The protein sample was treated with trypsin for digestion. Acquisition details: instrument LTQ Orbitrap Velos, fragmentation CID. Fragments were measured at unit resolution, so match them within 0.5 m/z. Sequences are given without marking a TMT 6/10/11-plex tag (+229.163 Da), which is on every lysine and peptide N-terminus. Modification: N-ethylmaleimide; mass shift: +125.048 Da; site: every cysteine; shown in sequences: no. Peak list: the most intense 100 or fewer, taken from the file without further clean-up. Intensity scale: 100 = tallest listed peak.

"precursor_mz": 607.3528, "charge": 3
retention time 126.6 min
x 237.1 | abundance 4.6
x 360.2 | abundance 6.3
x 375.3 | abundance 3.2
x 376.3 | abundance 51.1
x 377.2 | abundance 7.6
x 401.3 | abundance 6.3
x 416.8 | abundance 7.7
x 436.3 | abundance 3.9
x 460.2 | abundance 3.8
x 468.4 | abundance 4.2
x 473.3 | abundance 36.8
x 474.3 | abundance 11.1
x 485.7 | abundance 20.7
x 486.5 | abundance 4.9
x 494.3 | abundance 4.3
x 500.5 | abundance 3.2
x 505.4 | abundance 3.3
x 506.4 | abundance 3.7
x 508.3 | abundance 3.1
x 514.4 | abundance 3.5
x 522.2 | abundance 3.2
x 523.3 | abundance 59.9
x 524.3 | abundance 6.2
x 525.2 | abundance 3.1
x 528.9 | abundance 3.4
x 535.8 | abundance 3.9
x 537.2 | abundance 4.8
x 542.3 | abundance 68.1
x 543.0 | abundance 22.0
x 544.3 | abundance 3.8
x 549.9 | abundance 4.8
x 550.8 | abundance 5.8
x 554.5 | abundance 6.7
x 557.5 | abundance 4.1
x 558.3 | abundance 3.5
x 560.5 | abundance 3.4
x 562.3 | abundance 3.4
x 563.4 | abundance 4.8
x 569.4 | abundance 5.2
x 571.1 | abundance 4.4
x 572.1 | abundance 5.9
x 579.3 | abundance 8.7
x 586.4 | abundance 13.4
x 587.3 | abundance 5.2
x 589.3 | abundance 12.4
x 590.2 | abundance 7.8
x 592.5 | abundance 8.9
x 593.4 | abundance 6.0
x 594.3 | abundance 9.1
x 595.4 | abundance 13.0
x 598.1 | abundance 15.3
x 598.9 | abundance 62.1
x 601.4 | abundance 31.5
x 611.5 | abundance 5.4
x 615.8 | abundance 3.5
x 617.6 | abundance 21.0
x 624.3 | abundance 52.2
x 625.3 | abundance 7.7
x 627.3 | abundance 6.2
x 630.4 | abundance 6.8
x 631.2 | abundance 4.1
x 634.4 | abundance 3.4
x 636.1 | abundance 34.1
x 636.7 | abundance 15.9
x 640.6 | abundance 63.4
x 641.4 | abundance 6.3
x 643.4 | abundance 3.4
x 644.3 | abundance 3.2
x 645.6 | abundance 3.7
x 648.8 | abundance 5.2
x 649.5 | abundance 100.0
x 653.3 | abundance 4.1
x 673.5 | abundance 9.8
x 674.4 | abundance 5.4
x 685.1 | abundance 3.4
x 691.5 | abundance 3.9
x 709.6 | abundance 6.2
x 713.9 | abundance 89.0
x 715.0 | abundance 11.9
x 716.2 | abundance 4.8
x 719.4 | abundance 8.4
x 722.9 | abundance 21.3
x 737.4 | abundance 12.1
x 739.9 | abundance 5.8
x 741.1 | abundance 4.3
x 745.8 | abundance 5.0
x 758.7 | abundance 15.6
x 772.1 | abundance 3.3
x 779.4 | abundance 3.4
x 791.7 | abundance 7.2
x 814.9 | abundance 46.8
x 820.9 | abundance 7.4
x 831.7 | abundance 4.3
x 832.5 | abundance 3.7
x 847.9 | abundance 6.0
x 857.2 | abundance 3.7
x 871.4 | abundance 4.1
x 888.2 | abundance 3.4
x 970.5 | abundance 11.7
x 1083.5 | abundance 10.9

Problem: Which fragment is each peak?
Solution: 376.3 y1 +K, 523.3 y2 +F, 624.3 y3 +T, 737.4 y4 +L, 589.3 y7++ +CVI, 643.4 b4, 871.4 b5 +C, 970.5 b6 +V, 485.7 b6++, 1083.5 b7 +I, 542.3 b7++, 598.9 b8++ +L, 649.5 b9++ +T, 722.9 b10++ +F, 719.4 y4-H2O, 640.6 b9-H2O++, 713.9 b10-H2O++, 544.3 a3, 601.4 prec-H2O+++, 377.2 y1 isotope, 524.3 y2 isotope

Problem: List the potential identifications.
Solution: DNIACVILTFK, almost certain, 99%